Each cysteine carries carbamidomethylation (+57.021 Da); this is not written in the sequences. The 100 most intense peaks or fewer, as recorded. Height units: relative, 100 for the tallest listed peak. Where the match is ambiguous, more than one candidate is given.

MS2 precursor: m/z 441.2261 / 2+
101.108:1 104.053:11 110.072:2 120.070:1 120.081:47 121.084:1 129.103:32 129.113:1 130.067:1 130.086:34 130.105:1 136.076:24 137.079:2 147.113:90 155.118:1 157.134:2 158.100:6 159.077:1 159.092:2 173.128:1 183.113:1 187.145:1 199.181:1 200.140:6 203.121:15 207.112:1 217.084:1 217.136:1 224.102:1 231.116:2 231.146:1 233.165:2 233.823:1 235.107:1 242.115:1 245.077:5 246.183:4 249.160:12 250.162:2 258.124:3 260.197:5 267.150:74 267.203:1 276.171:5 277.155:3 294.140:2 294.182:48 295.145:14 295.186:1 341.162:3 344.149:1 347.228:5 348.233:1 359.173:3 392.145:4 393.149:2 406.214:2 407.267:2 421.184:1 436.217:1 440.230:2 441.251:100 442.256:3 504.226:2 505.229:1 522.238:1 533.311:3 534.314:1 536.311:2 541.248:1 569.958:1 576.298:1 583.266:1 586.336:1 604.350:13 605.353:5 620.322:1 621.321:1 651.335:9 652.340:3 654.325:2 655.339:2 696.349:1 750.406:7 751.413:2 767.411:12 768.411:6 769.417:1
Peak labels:
* 101.108 = imm K
* 104.053 = imm M
* 120.081 = imm F
* 121.084 = imm F+i
* 129.103 = y1-18
* 130.086 = y1-17
* 147.113 = y1
* 203.121 = a2
* 217.084 = internal DE-28
* 231.116 = b2
* 245.077 = internal DE
* 260.197 = y2
* 344.149 = internal VDE
* 392.145 = internal DEF
* 393.149 = internal DEF+i
* 407.267 = y3
* 505.229 = internal DEFL
* 536.311 = y4
* 651.335 = y5
* 652.340 = y5+i
* 750.406 = y6
* 751.413 = y6+i
Plausible peptides: {"MVDEFLK": 0.99}
PTMs: none; Molecular formula: C40H64N8O12S; Calculated monoisotopic mass: 880.4364 Da; Precursor error: +1.4 ppm; Matched intensity: 40%; Order not fixed by the main ion series: none
Further peaks fit a co-eluting peptide: IYAWTVK (2+), giving y2 246.183, b2 277.155, y3 347.228, y4 533.311, y5 604.350, y6 767.411

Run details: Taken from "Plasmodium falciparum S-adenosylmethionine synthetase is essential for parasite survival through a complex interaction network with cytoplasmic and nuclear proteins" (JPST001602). Sample details: organism: Plasmodium falciparum; strain: NF54; extract: streptavidin pull-down of biotinylated proteins; method: nanoLC-MS/MS Orbitrap Exploris 480 DDA positive mode. Digestion of the proteins employed trypsin. Precursor fragmentation: HCD.